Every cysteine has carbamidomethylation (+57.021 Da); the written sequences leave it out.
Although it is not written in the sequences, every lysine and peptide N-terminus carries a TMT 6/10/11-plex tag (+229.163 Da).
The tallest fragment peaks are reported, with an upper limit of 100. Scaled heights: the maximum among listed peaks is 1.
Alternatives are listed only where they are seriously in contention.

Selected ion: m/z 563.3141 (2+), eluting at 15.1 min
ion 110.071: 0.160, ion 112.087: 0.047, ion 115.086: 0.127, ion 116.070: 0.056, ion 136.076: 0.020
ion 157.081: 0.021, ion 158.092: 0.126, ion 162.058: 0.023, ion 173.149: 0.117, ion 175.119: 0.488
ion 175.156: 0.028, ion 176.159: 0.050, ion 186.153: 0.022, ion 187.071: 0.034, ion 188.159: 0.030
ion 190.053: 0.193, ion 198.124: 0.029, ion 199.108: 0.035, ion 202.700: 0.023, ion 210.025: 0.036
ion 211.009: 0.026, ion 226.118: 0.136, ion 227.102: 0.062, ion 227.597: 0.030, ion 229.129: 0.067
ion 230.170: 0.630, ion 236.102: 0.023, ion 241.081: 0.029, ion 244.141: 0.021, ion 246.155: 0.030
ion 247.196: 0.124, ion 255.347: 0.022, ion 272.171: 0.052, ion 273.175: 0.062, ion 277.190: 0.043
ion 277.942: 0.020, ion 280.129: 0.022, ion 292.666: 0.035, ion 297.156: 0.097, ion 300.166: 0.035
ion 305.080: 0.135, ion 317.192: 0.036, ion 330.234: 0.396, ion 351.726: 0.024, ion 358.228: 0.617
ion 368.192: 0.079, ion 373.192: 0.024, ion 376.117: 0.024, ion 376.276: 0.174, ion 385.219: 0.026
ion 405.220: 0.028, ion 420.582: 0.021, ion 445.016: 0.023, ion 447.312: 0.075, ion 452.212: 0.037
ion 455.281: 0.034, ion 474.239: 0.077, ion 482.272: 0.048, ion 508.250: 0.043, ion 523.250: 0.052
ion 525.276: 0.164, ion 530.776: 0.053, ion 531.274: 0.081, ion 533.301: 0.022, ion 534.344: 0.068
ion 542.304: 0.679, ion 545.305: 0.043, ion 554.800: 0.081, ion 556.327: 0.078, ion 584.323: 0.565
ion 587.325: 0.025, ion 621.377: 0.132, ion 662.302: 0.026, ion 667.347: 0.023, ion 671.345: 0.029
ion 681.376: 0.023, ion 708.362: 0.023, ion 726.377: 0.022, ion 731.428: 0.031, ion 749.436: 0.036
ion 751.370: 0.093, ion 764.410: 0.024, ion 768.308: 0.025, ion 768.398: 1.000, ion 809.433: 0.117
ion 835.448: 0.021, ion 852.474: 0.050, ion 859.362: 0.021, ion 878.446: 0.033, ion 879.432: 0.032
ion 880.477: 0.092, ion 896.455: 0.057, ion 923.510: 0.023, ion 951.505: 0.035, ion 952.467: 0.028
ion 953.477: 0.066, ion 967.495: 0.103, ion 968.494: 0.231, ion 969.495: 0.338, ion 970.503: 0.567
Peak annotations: y1 175.119, y2 246.155, y3 317.192, y5 542.304, y6 671.345, y7 768.398, b1 358.228, b2 455.281, b3 584.323, b4 681.376, b5 809.433, b6 880.477, b7 951.505, y1-NH3 158.092, y2-NH3 229.129, y3-NH3 300.166, y5-NH3 525.276, y7-NH3 751.370, a1 330.234, a3 556.327, a6 852.474, a7 923.510, p-NH3(2+) 554.800, PQ-CO internal 198.124, PE-CO internal 199.108, PQ internal 226.118, PE internal 227.102, PQA internal 297.156, PQAA internal 368.192, PEPQ internal 452.212, PEPQA internal 523.250, immonium R-NH3 112.087, whole tag 230.170
Proposed sequence: QPEPQAAR
Estimated confidence: secure, 99%
Molecular formula: C45[13C]4H81N14[15N]O15
Matched intensity: 59%
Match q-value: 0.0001
Source protein: Transmembrane protein 233 (Tmem233, A0A0A0MQE1)
Precursor neutral mass: 1124.614 Da
Residues the ladder does not order: none

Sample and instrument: The sample comes from Mus musculus. Conditions of this sample: strain: C57BL/6N; sex: male and female mixed in TMT set. enzyme=trypsin. Instrument: Orbitrap Exploris 240; fragmentation: HCD.